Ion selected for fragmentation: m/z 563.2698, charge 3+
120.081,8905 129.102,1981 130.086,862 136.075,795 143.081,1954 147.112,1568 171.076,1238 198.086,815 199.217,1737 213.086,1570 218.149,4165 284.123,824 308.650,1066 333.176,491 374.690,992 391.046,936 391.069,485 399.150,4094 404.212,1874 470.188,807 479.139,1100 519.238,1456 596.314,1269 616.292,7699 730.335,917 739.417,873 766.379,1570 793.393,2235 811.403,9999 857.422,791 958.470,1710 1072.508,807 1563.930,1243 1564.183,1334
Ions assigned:
- 147.11: y1
- 218.15: y2
- 333.18: y3
- 404.21: y4
- 519.24: y5
- 616.29: y6
- 308.65: y6++
- 730.34: y7
- 811.40: b8
- 958.47: b9
- 1072.51: b10
- 129.10: y1-H2O
- 130.09: y1-NH3
- 198.09: b2-H2O
- 793.39: b8-H2O
- 213.09: PD internal
- 284.12: PDA internal
- 399.15: PDAD internal
- 470.19: PDADA internal
- 120.08: Imm-F
Possible peptides:
1) (+57.02)-GTVRPAGDFNPDADAK - fair

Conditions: Sample from Bos taurus. Recorded for this sample: strain: TBL20 (BL20 infected with Theileria annulata Hissar); material: extracellular vesicles from culture supernatant; treatment: Theileria annulata infection; time: 12 hours conditioning; medium: RPMI with 20% EV-depleted fetal calf serum; extract: ultracentrifugation EV pellet, tryptic digest. The enzyme used for digestion was trypsin. The peptides were measured on Q Exactive.